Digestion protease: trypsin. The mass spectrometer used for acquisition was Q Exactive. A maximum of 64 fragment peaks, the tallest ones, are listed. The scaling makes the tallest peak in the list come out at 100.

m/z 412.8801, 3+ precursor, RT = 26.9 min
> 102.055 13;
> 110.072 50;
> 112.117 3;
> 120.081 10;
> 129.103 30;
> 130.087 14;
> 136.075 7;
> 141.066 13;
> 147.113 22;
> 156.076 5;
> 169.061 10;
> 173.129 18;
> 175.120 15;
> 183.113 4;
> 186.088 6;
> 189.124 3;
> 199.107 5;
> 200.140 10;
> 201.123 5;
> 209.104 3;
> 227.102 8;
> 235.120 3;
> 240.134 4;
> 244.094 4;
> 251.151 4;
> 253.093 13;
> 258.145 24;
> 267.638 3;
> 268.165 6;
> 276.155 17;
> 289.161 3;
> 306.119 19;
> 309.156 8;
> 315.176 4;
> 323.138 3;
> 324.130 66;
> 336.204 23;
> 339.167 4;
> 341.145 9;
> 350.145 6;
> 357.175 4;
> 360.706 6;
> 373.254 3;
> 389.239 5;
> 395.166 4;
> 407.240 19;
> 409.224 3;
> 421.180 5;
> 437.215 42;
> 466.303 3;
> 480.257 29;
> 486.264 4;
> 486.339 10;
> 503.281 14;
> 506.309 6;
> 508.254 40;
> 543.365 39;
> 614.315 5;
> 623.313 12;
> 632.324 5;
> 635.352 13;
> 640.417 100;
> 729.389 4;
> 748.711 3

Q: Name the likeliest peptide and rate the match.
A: ADHLAPENLEK (confidence 0.99)

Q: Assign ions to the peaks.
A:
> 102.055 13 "immonium E";
> 110.072 50 "immonium H";
> 112.117 3 "?";
> 120.081 10 "?";
> 129.103 30 "y1-H2O";
> 130.087 14 "y1-NH3";
> 136.075 7 "?";
> 141.066 13 "?";
> 147.113 22 "y1";
> 156.076 5 "?";
> 169.061 10 "b2-H2O";
> 173.129 18 "?";
> 175.120 15 "?";
> 183.113 4 "?";
> 186.088 6 "?";
> 189.124 3 "?";
> 199.107 5 "?";
> 200.140 10 "?";
> 201.123 5 "?";
> 209.104 3 "?";
> 227.102 8 "?";
> 235.120 3 "?";
> 240.134 4 "?";
> 244.094 4 "?";
> 251.151 4 "?";
> 253.093 13 "?";
> 258.145 24 "y2-H2O";
> 267.638 3 "?";
> 268.165 6 "?";
> 276.155 17 "y2";
> 289.161 3 "?";
> 306.119 19 "b3-H2O";
> 309.156 8 "?";
> 315.176 4 "?";
> 323.138 3 "?";
> 324.130 66 "b3";
> 336.204 23 "?";
> 339.167 4 "int(ENL-H2O)";
> 341.145 9 "int(PEN)";
> 350.145 6 "?";
> 357.175 4 "int(ENL)";
> 360.706 6 "?";
> 373.254 3 "?";
> 389.239 5 "y3";
> 395.166 4 "?";
> 407.240 19 "?";
> 409.224 3 "?";
> 421.180 5 "?";
> 437.215 42 "b4";
> 466.303 3 "?";
> 480.257 29 "a5";
> 486.264 4 "?";
> 486.339 10 "?";
> 503.281 14 "y4";
> 506.309 6 "?";
> 508.254 40 "b5";
> 543.365 39 "?";
> 614.315 5 "y5-H2O";
> 623.313 12 "?";
> 632.324 5 "y5";
> 635.352 13 "?";
> 640.417 100 "?";
> 729.389 4 "?";
> 748.711 3 "?"

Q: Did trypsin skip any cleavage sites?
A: Missed sites: 0.